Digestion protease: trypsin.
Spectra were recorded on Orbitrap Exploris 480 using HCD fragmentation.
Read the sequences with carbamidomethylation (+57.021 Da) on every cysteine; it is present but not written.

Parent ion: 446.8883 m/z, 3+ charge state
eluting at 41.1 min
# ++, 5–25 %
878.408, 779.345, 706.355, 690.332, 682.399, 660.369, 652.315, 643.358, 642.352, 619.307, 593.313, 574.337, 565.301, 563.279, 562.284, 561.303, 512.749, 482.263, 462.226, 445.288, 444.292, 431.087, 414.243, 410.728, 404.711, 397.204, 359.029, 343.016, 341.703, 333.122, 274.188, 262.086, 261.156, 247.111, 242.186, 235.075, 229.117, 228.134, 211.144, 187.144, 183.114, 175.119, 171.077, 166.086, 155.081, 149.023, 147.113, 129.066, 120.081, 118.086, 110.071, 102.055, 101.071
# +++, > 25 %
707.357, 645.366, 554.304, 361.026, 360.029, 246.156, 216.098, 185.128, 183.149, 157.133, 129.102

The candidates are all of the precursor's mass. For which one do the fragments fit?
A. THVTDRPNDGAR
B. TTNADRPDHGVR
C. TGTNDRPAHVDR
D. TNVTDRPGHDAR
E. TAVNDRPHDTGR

D
Matched b and y ions per candidate: 3 for A, 3 for B, 2 for C, 9 for D and 2 for E.

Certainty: very high
Fragment annotation: 175.119 (y1 +R); 246.156 (y2 +A); 652.315 (y6); 404.711 (y7 2+ +R); 462.226 (y8 2+ +D); 512.749 (y9 2+ +T); 562.284 (y10 2+ +V); 619.307 (y11 2+ +N); 216.098 (b2 +TN); 110.071 (imm. H)